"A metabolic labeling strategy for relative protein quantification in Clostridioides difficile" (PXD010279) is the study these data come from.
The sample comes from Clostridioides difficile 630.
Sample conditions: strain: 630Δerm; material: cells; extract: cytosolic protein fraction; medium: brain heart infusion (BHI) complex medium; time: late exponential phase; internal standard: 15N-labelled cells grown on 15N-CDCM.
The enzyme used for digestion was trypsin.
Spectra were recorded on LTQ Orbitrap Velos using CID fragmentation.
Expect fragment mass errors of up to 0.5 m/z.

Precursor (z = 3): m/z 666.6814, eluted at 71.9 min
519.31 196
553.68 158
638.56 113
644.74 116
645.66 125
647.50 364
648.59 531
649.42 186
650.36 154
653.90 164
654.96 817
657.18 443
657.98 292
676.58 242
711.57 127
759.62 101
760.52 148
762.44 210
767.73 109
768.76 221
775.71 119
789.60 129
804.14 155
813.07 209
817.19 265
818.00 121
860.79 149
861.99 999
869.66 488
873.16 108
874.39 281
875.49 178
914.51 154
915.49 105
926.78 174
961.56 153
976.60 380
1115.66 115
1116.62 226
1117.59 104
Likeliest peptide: HVVLPENFTSNIDSAINK
Chance of being right: 99%
PTMs: none
Protein: Lipoprotein (CD630_27010, Q183D5)
Residues: 85-102
Observed mass: 1997.022 Da
Marked peaks: b9^2+ = 519.31, y6 = 647.50, b12^2+ = 676.58, y7 = 760.52, y14^2+ = 775.71, b7 = 789.60, b15-H2O^2+ = 804.14, b15^2+ = 813.07, b16^2+ = 869.66, y8 = 874.39, y8 isotope = 875.49, b17^2+ = 926.78, y9 = 961.56